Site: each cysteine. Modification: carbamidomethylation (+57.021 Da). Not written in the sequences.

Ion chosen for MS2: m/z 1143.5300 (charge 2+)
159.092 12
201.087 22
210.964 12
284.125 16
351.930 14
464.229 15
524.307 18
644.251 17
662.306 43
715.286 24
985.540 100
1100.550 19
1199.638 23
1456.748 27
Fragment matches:
* 662.306 = y5
* 985.540 = y8 +PII
* 1100.550 = y9 +D
* 1199.638 = y10 +V
* 1456.748 = y12 +AW
* 644.251 = b7
* 201.087 = internal EA
* 524.307 = internal PIIAE
* 159.092 = immonium W
Rank 1: GDEAEAAWAWVDPIIAEWEK
Estimated probability: 0.90
Theoretical neutral mass: 2285.0641 Da | Precursor mass error: -8.1 ppm | Intensity explained: 78% | Bond coverage: 6 of 19 | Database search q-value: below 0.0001 | From protein: Glucose-6-phosphate 1-dehydrogenase (zwf-2, Q5LP19) | Taxon: Ruegeria pomeroyi | Observed mass: 2285.045 Da | Order not shown by the fragments: G1-A7, A9-W10, P13-I15, A16-K20

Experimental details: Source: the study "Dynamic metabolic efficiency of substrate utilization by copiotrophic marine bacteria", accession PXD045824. The study's record names Alteromonas macleodii and Ruegeria pomeroyi DSS-3. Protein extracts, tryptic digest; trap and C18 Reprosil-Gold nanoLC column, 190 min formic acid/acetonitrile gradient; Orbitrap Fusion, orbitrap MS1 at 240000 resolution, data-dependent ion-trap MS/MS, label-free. Sample details: strain: DSS-3; material: cells; medium: acetate. The proteins were cleaved with trypsin. Note that the instrument was Orbitrap Fusion.